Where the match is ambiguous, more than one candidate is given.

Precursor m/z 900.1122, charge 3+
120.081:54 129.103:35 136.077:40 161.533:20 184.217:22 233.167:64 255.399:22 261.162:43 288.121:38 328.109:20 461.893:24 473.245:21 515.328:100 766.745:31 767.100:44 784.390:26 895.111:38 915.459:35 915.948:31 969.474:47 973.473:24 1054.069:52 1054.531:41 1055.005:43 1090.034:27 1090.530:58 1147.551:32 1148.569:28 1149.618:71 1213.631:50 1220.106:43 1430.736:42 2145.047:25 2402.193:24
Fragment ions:
mz,ion
120.081,imm(F)
129.103,y1-H2O
233.167,a2
261.162,b2
473.245,y9 2+
515.328,y5
969.474,y18 2+
1147.551,y21 2+
Likeliest peptide: LFGSENIMGIMDKLGM[Oxidation]DDTVPIASK, 35% / LFGSENIMGIM[Oxidation]DKLGMDDTVPIASK, 10% / LFGSENIM[Oxidation]GIMDKLGMDDTVPIASK, 10%
Measured neutral mass: 2697.315 Da

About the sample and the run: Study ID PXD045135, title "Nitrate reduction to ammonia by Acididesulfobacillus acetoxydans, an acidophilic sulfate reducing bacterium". Source organism: Acididesulfobacillus acetoxydans. Sample details: strain: DSM 29876; material: cells; medium: anoxic basal medium with glycerol and yeast extract; time: mid-exponential phase; treatment: nitrate as electron acceptor (20 mM nitrate). Proteins were proteolysed with trypsin. These are HCD spectra acquired on Orbitrap Exploris 480.